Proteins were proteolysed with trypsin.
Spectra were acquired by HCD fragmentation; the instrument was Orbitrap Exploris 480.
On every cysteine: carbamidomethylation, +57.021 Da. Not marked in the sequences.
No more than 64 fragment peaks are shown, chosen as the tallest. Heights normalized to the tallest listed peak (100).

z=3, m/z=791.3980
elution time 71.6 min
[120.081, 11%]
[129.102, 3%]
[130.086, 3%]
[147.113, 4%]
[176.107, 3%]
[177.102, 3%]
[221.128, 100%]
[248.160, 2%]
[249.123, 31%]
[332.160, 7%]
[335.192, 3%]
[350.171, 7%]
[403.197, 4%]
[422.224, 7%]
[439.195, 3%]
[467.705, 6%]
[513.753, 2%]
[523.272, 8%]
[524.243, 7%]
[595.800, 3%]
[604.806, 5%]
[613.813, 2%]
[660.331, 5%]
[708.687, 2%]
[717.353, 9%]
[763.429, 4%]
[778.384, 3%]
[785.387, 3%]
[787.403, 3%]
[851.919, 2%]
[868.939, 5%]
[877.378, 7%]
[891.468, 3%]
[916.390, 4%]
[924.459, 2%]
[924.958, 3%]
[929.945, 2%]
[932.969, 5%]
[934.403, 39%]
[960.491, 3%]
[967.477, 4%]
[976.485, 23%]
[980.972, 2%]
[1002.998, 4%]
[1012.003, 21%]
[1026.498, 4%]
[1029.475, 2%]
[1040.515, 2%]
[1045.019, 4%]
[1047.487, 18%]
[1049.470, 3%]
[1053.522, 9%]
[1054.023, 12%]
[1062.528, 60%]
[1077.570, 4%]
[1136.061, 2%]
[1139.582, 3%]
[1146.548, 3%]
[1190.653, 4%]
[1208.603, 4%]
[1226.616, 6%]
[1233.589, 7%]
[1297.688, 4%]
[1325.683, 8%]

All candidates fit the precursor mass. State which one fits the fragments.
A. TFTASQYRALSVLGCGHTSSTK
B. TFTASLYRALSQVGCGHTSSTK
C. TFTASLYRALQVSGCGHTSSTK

TFTASQYRALSVLGCGHTSSTK (A). b and y ions that find a matching peak: 30 for A, 18 for B and 18 for C.

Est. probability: 90%
Peak assignments: [(147.11, "y1 +K"), (248.16, "y2 +T"), (335.19, "y3 +S"), (422.22, "y4 +S"), (523.27, "y5 +T"), (660.33, "y6 +H"), (717.35, "y7 +G"), (877.38, "y8 +C"), (439.20, "y8 2+"), (934.40, "y9 +G"), (467.71, "y9 2+"), (1047.49, "y10 +L"), (524.24, "y10 2+"), (1146.55, "y11 +V"), (1233.59, "y12 +S"), (787.40, "y15 2+ +RAL"), (868.94, "y16 2+ +Y"), (932.97, "y17 2+ +Q"), (976.49, "y18 2+ +S"), (1012.00, "y19 2+ +A"), (1062.53, "y20 2+ +T"), (708.69, "y20 3+"), (1136.06, "y21 2+ +F"), (249.12, "b2 +TF"), (350.17, "b3 +T"), (1026.50, "b9"), (513.75, "b9 2+"), (1139.58, "b10 +L"), (1226.62, "b11 +S"), (613.81, "b11 2+"), (1325.68, "b12 +V"), (129.10, "y1-H2O"), (130.09, "y1-NH3"), (916.39, "y9-H2O"), (1029.48, "y10-H2O"), (924.46, "y17-NH3 2+"), (1003.00, "y19-H2O 2+"), (1053.52, "y20-H2O 2+"), (332.16, "b3-H2O"), (403.20, "b4-H2O"), (1208.60, "b11-H2O"), (604.81, "b11-H2O 2+"), (221.13, "a2"), (1297.69, "a12"), (785.39, "precursor-H2O 3+"), (120.08, "immonium F"), (924.96, "y17-NH3 2+ iso1"), (1054.02, "y20-H2O 2+ iso1")]